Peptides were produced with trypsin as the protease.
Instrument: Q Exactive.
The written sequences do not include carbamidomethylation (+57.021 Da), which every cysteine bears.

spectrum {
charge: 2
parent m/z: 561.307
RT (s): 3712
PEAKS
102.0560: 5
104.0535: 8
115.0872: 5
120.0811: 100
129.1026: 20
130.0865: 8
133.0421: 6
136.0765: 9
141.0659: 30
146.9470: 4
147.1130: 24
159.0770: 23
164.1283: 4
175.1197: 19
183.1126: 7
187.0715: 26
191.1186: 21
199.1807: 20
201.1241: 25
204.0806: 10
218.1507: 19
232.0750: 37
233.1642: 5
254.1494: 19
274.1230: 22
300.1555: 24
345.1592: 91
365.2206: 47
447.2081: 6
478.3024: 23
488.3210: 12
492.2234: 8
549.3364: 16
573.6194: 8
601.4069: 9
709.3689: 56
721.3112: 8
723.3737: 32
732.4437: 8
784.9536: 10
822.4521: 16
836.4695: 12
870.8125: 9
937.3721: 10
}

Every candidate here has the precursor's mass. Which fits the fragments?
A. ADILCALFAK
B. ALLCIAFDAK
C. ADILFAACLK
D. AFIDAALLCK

Answer: A (ADILCALFAK).

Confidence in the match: confident
Annotated peaks: 120.0811 = imm F, 345.1592 = LCA internal, 709.3689 = y6, 365.2206 = y3, 232.0750 = CA internal, 187.0715 = b2, 201.1241 = y2-17, 147.1130 = y1, 300.1555 = b3, 478.3024 = y4, 159.0770 = a2, 274.1230 = LC internal, 129.1026 = y1-18, 218.1507 = y2, 549.3364 = y5, 822.4521 = y7, 204.0806 = CA-28 internal, 130.0865 = y1-17, 133.0421 = imm C(cam)